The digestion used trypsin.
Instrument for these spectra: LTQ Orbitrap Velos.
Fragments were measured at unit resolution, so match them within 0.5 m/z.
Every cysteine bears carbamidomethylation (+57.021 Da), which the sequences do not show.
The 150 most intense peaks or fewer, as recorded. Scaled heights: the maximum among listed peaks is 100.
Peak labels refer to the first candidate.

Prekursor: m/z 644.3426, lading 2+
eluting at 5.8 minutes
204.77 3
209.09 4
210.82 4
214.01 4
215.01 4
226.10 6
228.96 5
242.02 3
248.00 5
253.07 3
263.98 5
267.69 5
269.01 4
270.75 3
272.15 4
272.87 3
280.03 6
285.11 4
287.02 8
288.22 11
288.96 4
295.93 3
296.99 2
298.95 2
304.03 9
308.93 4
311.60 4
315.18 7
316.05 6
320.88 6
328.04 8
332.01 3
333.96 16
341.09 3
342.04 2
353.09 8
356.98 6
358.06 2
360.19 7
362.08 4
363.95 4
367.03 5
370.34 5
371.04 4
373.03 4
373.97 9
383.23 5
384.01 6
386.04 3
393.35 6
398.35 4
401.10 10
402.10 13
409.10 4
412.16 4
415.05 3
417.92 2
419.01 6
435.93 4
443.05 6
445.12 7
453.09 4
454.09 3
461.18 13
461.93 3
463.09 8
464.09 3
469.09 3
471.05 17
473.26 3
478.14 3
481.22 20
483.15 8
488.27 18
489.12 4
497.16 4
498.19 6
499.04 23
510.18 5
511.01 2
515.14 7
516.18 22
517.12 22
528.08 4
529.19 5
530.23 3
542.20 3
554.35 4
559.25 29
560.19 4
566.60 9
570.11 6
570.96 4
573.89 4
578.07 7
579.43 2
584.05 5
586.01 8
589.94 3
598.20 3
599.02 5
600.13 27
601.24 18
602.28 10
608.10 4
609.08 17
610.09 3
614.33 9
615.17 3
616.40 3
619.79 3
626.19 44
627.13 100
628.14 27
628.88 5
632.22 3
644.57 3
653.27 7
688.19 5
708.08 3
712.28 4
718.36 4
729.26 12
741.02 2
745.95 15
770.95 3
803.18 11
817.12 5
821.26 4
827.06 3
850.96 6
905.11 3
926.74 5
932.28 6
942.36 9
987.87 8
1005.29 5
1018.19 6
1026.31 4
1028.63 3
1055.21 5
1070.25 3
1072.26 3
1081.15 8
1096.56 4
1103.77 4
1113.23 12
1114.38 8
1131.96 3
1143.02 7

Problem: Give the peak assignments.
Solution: 559.25 = y5 | 600.13 = b5 | 488.27 = y4 | 471.05 = b4 | 729.26 = b6 | 1113.23 = b10 | 373.97 = y3 | 1114.38 = b10 M+1 | 560.19 = y5 M+1 | 453.09 = b4-H2O | 489.12 = y4 M+1

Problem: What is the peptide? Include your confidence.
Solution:
1. SLRNEEANKAR (confidence 98%)

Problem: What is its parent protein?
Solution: Aldehyde dehydrogenase, dimeric NADP-preferring (Aldh3a1, P47739), residues 432 to 442.

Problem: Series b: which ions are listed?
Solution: b4, b5, b6 and b10.

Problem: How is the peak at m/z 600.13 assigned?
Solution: m/z 600.13 is assigned as b5, that is, the first 5 residues (SLRNE), charge 1+.

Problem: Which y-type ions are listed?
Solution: y3, y4 and y5.